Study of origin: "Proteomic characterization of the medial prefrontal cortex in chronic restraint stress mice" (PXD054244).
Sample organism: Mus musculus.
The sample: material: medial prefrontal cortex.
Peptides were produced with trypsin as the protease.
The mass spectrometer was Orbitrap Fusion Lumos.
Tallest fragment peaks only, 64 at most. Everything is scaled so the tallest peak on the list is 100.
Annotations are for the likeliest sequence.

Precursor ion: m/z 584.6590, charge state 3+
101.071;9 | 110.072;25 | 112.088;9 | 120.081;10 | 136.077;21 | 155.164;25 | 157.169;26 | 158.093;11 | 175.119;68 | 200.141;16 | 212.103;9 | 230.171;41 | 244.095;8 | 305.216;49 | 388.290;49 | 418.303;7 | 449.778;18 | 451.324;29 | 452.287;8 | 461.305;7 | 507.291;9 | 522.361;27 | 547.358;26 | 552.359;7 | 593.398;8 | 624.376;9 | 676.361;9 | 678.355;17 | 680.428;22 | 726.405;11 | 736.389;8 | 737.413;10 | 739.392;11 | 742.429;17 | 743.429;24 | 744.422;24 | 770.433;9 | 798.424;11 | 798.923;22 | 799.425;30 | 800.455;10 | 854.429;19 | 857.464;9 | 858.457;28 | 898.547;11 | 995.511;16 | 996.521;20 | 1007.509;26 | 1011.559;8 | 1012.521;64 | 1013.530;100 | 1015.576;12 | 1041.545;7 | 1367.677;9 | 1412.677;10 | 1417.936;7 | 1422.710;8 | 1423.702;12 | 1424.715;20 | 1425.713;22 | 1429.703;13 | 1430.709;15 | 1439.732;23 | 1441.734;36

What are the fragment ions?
{"y1+": 175.119, "y4+": 898.547, "y4++": 449.778, "y5++": 507.291, "b1+": 452.287, "b3+": 624.376, "b4+": 739.392, "b5+": 854.429, "y1-NH3+": 158.093, "imm Q": 101.071, "imm R-NH3": 112.088, "imm F": 120.081, "imm Y": 136.077, "tag ion": 305.216}

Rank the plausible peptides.
(tmtpro)-FTADDQYK(tmtpro)R (confidence 99%)

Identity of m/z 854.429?
It is b5+ at m/z 854.429: the first 5 residues (FTADD), charge 1+.

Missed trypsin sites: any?
1 missed: after K8.

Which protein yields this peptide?
Neuroblastoma amplified sequence (Nbas, E9Q411), residues 1645 to 1653.

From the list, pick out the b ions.
b1, b3, b4 and b5.